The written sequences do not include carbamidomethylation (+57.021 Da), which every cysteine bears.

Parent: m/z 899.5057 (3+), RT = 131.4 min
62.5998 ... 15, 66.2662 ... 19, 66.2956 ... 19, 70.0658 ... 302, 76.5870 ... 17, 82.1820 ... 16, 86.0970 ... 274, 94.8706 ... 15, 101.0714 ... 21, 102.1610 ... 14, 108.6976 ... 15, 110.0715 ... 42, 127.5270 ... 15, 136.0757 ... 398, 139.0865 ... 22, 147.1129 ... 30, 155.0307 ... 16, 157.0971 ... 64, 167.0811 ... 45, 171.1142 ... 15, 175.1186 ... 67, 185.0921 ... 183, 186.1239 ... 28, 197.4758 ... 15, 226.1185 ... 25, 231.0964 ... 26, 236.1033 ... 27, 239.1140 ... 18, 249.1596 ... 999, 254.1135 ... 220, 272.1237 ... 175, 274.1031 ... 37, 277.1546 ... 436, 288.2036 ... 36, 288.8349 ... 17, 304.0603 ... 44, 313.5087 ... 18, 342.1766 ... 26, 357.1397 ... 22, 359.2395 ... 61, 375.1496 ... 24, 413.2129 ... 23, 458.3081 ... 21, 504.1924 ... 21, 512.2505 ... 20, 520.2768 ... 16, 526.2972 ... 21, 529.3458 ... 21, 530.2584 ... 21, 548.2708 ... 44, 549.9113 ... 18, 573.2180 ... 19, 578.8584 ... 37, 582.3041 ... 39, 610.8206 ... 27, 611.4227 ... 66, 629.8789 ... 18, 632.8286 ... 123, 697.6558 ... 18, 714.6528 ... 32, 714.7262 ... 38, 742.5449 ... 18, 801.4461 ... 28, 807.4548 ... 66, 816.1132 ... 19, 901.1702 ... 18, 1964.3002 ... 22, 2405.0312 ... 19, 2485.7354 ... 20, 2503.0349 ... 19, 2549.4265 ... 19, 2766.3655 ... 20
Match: LYPSSPQTTLTLHTPLSTFPLLLR
P(correct): 0.90
Runners-up: none
Elemental formula: C126H202N30O35
Error: +0.1 ppm
Intensity explained: 74%
Bond coverage: 6 of 23
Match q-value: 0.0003
Protein: Glucosidase II subunit alpha (CNAG_04033, J9VH90)
Location: 772-795
Stretches of unproven order: L1-Y2, P3-S5, P6-T14, P15-F19, P20-L22
Peak annotations: y1 +R = 175.1186, y2 +L = 288.2036, y5 +PLL = 611.4227, y10²⁺ = 578.8584, y22³⁺ = 807.4548, b2 +LY = 277.1546, b5 +PSS = 548.2708, b5-H2O = 530.2584, a2 = 249.1596, a5 = 520.2768, int. PS-CO = 157.0971, int. PS-H2O = 167.0811, int. PS = 185.0921, int. PQ = 226.1185, int. HT = 239.1140, int. PSS-H2O = 254.1135, int. PSS = 272.1237, Imm-P = 70.0658, Imm-L/I = 86.0970, Imm-Q = 101.0714, Imm-H = 110.0715, Imm-Y = 136.0757
Probable second peptide in the scan: SGETESTYIADLAVALR (2+, m/z 898.46): b3 = 274.1031, y3 = 359.2395, b4 = 375.1496, y4 = 458.3081, b5 = 504.1924, y5 = 529.3458

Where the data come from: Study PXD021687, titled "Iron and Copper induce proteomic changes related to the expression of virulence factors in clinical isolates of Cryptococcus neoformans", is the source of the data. The sample was obtained from Cryptococcus neoformans VNI. Proteins were proteolysed with trypsin. The peptides were measured on Q Exactive HF.